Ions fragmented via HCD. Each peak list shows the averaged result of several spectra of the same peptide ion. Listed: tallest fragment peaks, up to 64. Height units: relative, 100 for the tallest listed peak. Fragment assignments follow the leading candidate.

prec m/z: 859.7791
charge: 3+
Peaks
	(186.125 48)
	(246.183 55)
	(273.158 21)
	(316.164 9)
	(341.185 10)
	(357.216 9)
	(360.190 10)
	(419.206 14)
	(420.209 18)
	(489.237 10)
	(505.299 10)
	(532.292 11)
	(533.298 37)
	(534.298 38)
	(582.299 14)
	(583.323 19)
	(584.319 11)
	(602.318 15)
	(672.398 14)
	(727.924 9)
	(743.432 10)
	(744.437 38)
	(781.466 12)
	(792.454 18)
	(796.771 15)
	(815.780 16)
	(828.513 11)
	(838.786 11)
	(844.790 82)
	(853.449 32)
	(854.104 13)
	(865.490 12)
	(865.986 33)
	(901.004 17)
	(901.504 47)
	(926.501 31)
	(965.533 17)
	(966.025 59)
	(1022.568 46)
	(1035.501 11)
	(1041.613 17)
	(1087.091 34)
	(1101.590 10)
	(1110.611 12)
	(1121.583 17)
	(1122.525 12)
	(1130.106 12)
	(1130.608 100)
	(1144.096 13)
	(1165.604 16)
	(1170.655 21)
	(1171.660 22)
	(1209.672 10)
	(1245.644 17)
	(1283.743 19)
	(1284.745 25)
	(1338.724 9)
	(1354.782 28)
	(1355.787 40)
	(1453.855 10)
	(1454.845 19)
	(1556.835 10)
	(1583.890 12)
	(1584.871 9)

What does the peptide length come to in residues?
Residues: 23.

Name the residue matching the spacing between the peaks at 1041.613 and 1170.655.
The two peaks differ by 129.042; this matches glutamate (E), residue mass 129.043.

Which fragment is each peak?
246.183: y2+, 357.216: y3-H2O+, 672.398: y6+, 854.104: precursor-NH3+++, 865.490: y15++, 901.004: y16++, 965.533: y17++, 1041.613: y9+, 1121.583: y20-NH3++, 1130.106: y20++, 1170.655: y10+, 1171.660: y10+ 13C, 1283.743: y11+, 1284.745: y11+ 13C, 1354.782: y12+, 1355.787: y12+ 13C, 1453.855: y13+

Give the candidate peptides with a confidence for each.
SGK(mmts)SELEAFEVALENVRPTVEVK (prob. 99%)